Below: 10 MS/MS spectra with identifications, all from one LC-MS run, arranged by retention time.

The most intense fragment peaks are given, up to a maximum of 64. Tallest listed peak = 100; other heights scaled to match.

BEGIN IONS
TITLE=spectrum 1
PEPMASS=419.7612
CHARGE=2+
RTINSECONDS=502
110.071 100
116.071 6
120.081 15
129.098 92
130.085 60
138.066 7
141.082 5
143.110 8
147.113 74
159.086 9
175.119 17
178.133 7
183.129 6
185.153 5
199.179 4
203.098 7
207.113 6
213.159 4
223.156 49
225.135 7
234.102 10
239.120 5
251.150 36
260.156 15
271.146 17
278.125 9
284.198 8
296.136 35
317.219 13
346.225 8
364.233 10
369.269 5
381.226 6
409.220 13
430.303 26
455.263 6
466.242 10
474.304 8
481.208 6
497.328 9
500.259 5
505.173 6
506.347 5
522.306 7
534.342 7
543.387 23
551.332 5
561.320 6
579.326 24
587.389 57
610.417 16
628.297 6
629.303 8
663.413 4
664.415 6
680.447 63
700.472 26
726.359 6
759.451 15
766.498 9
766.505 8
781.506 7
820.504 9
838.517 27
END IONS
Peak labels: 110.071 imm(H) | 130.085 y1-NH3+ | 147.113 y1+ | 223.156 int. HI-CO | 251.150 int. HI | 278.125 b3-H2O+ | 284.198 int. ILG | 296.136 b3+ | 317.219 y3+ | 364.233 int. HIL | 381.226 a4+ | 409.220 b4+ | 430.303 y4+ | 522.306 b5+ | 543.387 y5+ | 551.332 a6+ | 561.320 b6-H2O+ | 579.326 b6+ | 680.447 y6+ | 838.517 parent+
Best hit: GTHILGIK
Estimated confidence: 0.99
Bonds covered: 6 of 7
Stretches of unproven order: G1-T2

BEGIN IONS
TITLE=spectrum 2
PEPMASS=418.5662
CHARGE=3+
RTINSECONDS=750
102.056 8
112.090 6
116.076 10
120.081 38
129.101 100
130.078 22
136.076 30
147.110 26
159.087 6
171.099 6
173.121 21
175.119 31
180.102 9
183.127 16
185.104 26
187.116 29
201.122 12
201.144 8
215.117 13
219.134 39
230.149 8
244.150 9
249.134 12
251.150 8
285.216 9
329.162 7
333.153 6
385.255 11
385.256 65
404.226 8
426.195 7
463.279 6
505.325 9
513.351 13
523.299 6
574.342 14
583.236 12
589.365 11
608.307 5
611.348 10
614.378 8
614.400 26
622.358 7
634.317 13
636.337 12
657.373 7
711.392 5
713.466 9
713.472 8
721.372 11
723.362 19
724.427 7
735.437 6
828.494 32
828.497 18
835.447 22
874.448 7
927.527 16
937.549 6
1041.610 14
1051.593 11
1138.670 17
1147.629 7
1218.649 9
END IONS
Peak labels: 175.119 y1+ | 385.256 y3+ | 426.195 b4+ | 513.351 y4+ | 614.400 y5+ | 713.466 y6+ | 828.494 y7+ | 1041.610 y9+ | 1138.670 y10+
Best hit: DPNVDVTKPLR
Estimated confidence: 0.99
Bonds covered: 8 of 10
Stretches of unproven order: N3-V4, P9-L10

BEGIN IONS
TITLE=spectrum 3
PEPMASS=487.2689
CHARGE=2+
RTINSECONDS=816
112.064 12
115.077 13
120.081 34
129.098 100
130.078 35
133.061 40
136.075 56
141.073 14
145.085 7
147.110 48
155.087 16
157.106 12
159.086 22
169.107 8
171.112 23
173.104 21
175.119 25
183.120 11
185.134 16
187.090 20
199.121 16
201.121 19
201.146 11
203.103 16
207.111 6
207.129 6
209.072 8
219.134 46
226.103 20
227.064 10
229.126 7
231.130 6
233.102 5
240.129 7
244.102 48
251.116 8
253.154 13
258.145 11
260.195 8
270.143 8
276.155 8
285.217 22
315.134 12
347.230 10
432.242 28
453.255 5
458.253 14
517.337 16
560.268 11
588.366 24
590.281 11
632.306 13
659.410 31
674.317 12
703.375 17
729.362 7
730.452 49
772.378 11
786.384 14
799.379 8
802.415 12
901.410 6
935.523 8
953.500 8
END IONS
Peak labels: 227.064 b2-NH3+ | 260.195 y2+ | 315.134 b3+ | 347.230 y3+ | 517.337 y5+ | 588.366 y6+ | 659.410 y7+ | 730.452 y8+
Best hit: DQAAAGLSIK
Estimated confidence: 0.90
Bonds covered: 6 of 9
Stretches of unproven order: D1-Q2, G6-L7, I9-K10

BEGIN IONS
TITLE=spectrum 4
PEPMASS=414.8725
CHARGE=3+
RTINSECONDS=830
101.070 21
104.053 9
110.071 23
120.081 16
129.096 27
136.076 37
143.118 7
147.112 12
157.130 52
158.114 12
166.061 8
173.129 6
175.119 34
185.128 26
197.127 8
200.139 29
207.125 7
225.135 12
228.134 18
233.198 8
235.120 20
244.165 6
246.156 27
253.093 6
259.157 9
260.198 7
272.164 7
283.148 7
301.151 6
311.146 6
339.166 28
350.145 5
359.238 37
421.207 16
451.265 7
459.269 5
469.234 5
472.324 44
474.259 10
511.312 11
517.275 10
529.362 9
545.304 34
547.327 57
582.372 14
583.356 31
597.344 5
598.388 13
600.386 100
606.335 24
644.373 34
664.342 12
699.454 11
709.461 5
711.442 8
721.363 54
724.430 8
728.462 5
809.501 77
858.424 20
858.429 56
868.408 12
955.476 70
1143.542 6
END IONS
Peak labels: 104.053 imm(M) | 110.071 imm(H) | 120.081 imm(F) | 175.119 y1+ | 350.145 int. PHD | 459.269 y4+ | 469.234 y8-H2O++ | 606.335 y5+ | 721.363 y6+ | 858.424 y7+ | 955.476 y8+ | 1143.542 y10+
Best hit: VGMPHDFVANR
Estimated confidence: 0.99
Bonds covered: 7 of 10
Stretches of unproven order: G2-M3, V8-N10

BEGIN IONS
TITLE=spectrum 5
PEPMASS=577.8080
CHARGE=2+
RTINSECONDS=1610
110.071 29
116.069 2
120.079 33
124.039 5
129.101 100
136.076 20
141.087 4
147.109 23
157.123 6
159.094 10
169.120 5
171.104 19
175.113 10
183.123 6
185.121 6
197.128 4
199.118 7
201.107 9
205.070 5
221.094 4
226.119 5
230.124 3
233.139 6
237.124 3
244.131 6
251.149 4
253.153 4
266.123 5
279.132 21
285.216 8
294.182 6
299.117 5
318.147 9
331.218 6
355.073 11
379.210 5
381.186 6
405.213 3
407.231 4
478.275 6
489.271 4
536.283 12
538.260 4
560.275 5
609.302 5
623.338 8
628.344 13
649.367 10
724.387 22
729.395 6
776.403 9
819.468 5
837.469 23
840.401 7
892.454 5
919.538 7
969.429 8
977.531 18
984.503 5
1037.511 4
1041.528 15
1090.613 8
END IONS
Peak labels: 129.101 y1-H2O+ | 136.076 imm(Y) | 318.147 b3+ | 623.338 y5+ | 724.387 y6+ | 837.469 y7+ | 977.531 y9-CH4SO+ | 984.503 y8+ | 1041.528 y9+
Best hit: IGM(ox)LTYEALK
Estimated confidence: 0.99
Bonds covered: 5 of 9
Stretches of unproven order: Y6-K10

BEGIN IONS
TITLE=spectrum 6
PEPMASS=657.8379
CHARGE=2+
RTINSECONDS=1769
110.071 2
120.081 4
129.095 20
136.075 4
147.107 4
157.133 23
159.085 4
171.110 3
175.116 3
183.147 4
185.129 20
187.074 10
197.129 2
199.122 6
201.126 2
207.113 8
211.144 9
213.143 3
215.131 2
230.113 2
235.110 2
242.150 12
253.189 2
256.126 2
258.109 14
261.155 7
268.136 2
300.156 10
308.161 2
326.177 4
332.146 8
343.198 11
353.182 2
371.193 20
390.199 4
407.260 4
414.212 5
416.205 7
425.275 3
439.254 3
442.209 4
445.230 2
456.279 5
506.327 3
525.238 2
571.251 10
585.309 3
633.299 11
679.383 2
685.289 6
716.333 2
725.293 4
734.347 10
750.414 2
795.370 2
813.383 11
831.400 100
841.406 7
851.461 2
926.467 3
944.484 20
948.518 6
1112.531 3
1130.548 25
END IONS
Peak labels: 157.133 a2+ | 185.129 b2+ | 211.144 int. LP | 242.150 b3+ | 258.109 int. AGE | 261.155 y2+ | 300.156 int. GEL | 343.198 a4+ | 353.182 b4-H2O+ | 371.193 b4+ | 390.199 y3+ | 416.205 y7++ | 442.209 int. PTGW | 571.251 int. PTGWE | 633.299 y5+ | 685.289 int. PTGWEN | 716.333 y6-H2O+ | 734.347 y6+ | 813.383 y7-H2O+ | 831.400 y7+ | 926.467 y8-H2O+ | 944.484 y8+ | 1112.531 y10-H2O+ | 1130.548 y10+
Best hit: LAGELPTGWENK
Estimated confidence: 0.99
Bonds covered: 8 of 11
Stretches of unproven order: L1-A2, G8-W9, N11-K12

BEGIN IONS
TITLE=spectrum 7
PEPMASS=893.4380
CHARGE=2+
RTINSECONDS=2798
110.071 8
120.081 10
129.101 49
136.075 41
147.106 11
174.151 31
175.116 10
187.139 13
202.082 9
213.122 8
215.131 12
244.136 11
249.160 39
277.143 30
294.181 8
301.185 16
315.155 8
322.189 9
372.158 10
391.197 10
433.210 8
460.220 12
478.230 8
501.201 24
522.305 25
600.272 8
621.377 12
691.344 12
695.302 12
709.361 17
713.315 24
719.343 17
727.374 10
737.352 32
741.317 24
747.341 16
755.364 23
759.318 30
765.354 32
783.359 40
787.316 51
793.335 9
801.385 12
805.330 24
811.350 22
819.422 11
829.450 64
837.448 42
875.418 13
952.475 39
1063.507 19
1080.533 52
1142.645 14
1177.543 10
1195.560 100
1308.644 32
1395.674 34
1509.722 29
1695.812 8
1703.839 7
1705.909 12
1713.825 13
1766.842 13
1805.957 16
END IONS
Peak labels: 120.081 imm(F) | 136.075 imm(Y) | 175.116 y1+ | 202.082 int. NS | 249.160 a2+ | 322.189 y2+ | 391.197 b3+ | 460.220 b4-H2O+ | 478.230 b4+ | 522.305 y4+ | 621.377 y5+ | 755.364 y13++ | 837.448 y7+ | 952.475 y8+ | 1063.507 y9-NH3+ | 1080.533 y9+ | 1177.543 y10-H2O+ | 1195.560 y10+ | 1308.644 y11+ | 1395.674 y12+ | 1509.722 y13+
Best hit: IYNSLDQDSEVSLFR
Estimated confidence: 0.99
Bonds covered: 11 of 14
Stretches of unproven order: I1-Y2, S9-E10, S12-L13

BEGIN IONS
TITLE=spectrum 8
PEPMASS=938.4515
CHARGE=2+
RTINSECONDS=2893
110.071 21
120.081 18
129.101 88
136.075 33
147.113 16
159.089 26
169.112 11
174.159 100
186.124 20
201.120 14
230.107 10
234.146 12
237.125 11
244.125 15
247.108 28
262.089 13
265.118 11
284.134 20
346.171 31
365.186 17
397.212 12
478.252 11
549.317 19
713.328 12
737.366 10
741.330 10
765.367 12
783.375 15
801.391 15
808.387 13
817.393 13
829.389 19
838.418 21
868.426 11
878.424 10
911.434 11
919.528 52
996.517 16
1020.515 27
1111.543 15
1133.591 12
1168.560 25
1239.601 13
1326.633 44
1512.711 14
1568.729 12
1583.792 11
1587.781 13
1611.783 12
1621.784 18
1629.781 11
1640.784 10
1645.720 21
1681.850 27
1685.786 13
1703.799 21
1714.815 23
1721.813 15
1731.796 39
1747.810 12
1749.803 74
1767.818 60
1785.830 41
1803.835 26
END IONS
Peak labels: 129.101 y1-H2O+ | 136.075 imm(Y) | 147.113 y1+ | 159.089 imm(W) | 234.146 y2+ | 237.125 a2+ | 247.108 b2-H2O+ | 265.118 b2+ | 365.186 y3+ | 996.517 y9+ | 1111.543 y10+ | 1239.601 y11+ | 1326.633 y12+ | 1512.711 y13+ | 1611.783 y14+
Best hit: YTVWSQDGQYVALMSK
Estimated confidence: 0.99
Bonds covered: 9 of 15
Stretches of unproven order: Y1-T2, G8-L13

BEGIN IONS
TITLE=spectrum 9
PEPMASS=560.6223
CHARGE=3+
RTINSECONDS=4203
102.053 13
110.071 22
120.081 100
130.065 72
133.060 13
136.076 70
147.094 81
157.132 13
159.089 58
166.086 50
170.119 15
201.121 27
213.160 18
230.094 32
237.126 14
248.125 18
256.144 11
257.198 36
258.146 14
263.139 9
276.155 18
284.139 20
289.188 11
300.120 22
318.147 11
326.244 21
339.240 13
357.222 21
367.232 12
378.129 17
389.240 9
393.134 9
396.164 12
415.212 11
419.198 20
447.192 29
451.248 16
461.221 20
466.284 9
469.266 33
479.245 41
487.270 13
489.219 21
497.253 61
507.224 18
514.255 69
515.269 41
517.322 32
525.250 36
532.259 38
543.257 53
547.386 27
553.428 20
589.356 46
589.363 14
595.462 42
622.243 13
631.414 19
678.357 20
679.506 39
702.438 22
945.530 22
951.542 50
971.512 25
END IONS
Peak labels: 136.076 imm(Y) | 258.146 y2-H2O+ | 276.155 y2+ | 389.240 y3+ | 393.134 b3+ | 589.356 y5+ | 622.243 b6+ | 702.438 y6+ | 945.530 y8+
Best hit: NDYSAALDQLLSLEK
Estimated confidence: 0.90
Bonds covered: 7 of 14
Stretches of unproven order: N1-Y3, S4-A6, D8-Q9, L11-S12, E14-K15

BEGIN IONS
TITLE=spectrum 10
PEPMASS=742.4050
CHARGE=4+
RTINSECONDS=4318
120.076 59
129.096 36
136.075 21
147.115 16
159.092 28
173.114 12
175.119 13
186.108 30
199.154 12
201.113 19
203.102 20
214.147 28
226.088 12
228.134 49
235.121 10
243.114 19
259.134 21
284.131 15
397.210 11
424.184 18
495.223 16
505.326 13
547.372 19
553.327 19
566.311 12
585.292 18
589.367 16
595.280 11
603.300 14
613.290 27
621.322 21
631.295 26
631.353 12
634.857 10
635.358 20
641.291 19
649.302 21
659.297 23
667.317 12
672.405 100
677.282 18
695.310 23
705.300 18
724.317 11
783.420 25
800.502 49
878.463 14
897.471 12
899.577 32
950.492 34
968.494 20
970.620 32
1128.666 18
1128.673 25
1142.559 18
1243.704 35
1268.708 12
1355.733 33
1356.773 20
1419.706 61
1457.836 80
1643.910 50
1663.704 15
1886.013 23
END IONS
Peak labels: 159.092 imm(W) | 175.119 y1+ | 566.311 b5-NH3+ | 672.405 y6+ | 783.420 b7+ | 800.502 y7+ | 897.471 b8+ | 899.577 y8+ | 950.492 b9-H2O+ | 968.494 b9+ | 970.620 y9+ | 1128.673 y11+ | 1243.704 y12+ | 1356.773 y13+ | 1457.836 y14+ | 1643.910 y15+ | 1886.013 y17+
Best hit: QIIIDAENALNQWTLDSAAVKPSLSIR
Estimated confidence: 0.99
Bonds covered: 14 of 26
Stretches of unproven order: Q1-E7, N11-Q12, S17-A18, P22-I26

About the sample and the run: Proteins were cut into peptides with trypsin.